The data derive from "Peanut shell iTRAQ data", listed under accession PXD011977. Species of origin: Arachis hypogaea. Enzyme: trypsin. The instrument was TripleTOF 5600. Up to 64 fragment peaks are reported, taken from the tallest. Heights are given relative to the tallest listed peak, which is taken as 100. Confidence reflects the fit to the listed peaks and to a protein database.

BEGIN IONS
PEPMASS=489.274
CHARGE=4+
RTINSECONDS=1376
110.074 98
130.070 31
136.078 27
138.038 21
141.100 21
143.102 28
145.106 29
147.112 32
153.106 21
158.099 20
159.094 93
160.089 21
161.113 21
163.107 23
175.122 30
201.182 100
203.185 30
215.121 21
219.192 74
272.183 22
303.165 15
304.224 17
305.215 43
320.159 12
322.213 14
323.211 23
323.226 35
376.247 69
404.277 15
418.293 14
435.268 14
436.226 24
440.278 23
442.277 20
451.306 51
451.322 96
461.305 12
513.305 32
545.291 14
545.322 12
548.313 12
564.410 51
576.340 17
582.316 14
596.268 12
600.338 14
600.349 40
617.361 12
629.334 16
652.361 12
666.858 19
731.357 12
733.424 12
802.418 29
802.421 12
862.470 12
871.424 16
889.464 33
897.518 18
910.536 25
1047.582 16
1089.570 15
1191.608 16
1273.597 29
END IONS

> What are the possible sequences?
1. (+304.21)-AHSMASWDTVLK(+304.21) | 0.90

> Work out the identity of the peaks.
* 451.322 = y1 +K(+304.21)
* 564.410 = y2 +L
* 440.278 = y5 2+ +DTV
* 376.247 = b1 +(+304.21)-A
* 513.305 = b2 +H
* 600.338 = b3 +S
* 802.418 = b5 +MA
* 889.464 = b6 +S
* 871.424 = b6-H2O
* 436.226 = b6-H2O 2+
* 1273.597 = b9-H2O
* 110.074 = immonium H
* 159.094 = immonium W
* 305.215 = intact tag

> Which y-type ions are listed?
y1, y2 and y5.

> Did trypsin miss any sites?
It has none.

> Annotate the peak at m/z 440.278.
m/z 440.278 is y5 2+: the last 5 residues (DTVLK), charge 2+.